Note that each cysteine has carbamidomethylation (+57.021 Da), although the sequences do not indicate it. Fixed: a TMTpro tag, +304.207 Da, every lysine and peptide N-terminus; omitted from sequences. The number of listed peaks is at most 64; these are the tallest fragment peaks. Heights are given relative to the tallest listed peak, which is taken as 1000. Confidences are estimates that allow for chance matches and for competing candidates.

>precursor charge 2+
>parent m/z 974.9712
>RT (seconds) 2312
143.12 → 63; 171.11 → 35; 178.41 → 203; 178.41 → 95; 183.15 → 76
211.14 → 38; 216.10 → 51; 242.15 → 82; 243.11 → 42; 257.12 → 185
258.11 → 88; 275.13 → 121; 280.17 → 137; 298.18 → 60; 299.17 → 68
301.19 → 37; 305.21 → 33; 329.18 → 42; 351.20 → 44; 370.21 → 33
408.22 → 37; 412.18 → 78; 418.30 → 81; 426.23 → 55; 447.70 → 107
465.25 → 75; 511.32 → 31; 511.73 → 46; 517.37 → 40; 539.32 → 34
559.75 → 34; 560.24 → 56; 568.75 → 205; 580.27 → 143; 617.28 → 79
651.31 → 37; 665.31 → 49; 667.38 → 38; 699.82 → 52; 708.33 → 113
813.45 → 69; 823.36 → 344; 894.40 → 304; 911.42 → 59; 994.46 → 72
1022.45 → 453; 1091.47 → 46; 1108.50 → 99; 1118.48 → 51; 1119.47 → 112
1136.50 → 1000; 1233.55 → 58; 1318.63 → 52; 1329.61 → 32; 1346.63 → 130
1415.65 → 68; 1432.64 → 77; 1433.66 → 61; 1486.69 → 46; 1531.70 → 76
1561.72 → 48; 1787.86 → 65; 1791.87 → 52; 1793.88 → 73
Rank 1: CDQDAQNPLSAGLQGA
Probability correct: 99%
Also possible: none
Precursor error: -0.1 ppm; Cleavages seen: 12 of 15; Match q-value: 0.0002; Measured neutral mass: 1947.928 Da; Order taken from the database: A11-G12, Q14-A16
Labelled peaks: 143.12 is internal GL-CO; 171.11 is internal GL; 183.15 is internal PL-CO; 211.14 is internal PL; 216.10 is internal SAG; 242.15 is internal LQ; 243.11 is internal QN; 257.12 is y(3)-H2O; 258.11 is y(3)-NH3; 275.13 is y(3); 280.17 is internal PLS-H2O; 298.18 is internal PLS; 299.17 is internal GLQ; 305.21 is intact tag; 329.18 is internal LSAG; 370.21 is y(4)-H2O; 426.23 is internal PLSAG; 465.25 is b(1); 539.32 is internal PLSAGL; 580.27 is b(2); 708.33 is b(3); 813.45 is y(9); 823.36 is b(4); 894.40 is b(5); 994.46 is a(6); 1022.45 is b(6); 1108.50 is a(7); 1118.48 is b(7)-H2O; 1119.47 is b(7)-NH3; 1136.50 is b(7); 1233.55 is b(8); 1318.63 is a(9); 1329.61 is b(9)-NH3; 1346.63 is b(9); 1415.65 is b(10)-H2O; 1433.66 is b(10); 1486.69 is b(11)-H2O; 1561.72 is b(12)

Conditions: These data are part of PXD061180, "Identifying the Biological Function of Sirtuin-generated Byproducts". The sample comes from Homo sapiens. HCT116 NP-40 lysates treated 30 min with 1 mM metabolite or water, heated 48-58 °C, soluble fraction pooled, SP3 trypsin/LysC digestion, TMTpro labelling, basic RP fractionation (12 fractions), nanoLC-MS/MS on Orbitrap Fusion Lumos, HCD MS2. For digestion, trypsin was used. Fragment spectra were generated by HCD and measured on Orbitrap Fusion Lumos.